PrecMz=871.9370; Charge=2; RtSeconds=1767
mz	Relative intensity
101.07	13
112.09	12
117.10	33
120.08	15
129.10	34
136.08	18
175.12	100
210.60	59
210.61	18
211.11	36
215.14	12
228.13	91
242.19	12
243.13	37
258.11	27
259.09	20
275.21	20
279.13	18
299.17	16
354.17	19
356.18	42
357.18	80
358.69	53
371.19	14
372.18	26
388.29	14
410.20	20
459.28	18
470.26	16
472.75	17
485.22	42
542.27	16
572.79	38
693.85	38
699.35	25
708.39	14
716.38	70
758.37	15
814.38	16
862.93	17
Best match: VQELEAELDQEQRR, 0.99
Formula: C71H119N23O28; Precursor mass error: -0.0 ppm; Bonds covered: 8 of 13; Neutral mass: 1741.859 Da; Residues the ladder does not order: V1-Q2, A6-E7, L8-D9, Q10-E11, Q12-R13
Assignments: 101.07 -> Imm-Q | 112.09 -> Imm-R-NH3 | 175.12 -> y1 | 211.11 -> b2-NH3 | 215.14 -> internal EL-CO | 228.13 -> b2 | 243.13 -> internal EL | 258.11 -> internal QE | 354.17 -> internal ELE-H2O | 357.18 -> b3 | 371.19 -> internal QEL | 372.18 -> internal ELE | 459.28 -> y3 | 470.26 -> b4 | 472.75 -> y7++ | 542.27 -> internal QEQR | 572.79 -> y9++ | 693.85 -> y11++ | 699.35 -> y5-NH3 | 716.38 -> y5 | 758.37 -> y12++ | 814.38 -> y6-NH3 | 862.93 -> prec-H2O++

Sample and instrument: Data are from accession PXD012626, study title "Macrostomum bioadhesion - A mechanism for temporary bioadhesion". Biological source: Macrostomum lignano. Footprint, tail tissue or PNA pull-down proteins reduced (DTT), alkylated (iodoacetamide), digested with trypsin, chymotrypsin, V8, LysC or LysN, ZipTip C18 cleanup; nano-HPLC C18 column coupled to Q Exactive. Experimental condition: strain: DV1. Digestion protease: trypsin. Mass spectrometer Q Exactive, fragmentation HCD.